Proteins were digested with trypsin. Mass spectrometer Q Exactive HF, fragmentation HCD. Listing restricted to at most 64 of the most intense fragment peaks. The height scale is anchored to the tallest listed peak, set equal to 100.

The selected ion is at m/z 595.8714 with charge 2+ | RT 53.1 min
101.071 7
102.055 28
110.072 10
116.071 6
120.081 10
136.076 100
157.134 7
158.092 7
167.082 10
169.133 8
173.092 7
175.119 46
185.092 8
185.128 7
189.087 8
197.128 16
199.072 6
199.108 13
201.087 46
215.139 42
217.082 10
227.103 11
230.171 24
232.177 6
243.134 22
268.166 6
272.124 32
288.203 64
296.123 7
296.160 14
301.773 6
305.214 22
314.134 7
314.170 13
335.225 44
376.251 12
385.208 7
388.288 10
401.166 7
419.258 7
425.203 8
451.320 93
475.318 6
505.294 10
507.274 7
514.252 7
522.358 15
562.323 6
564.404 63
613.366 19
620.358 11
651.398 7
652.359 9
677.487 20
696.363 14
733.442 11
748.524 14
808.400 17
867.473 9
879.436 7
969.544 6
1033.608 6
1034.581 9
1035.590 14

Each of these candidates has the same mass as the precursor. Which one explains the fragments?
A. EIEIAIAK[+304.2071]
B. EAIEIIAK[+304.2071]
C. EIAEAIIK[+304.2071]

It's C: EIAEAIIK[+304.2071]. In terms of matched b and y ions, the counts are 3 for A, 5 for B and 7 for C.

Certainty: confident
Assigned peaks:
102.06 → a1
215.14 → a2
243.13 → b2
272.12 → AEA internal
296.16 → b3-H2O
305.21 → cleaved tag
314.17 → b3
385.21 → IAEA internal
425.20 → b4-H2O
451.32 → y1
514.25 → b5
564.40 → y2
677.49 → y3
748.52 → y4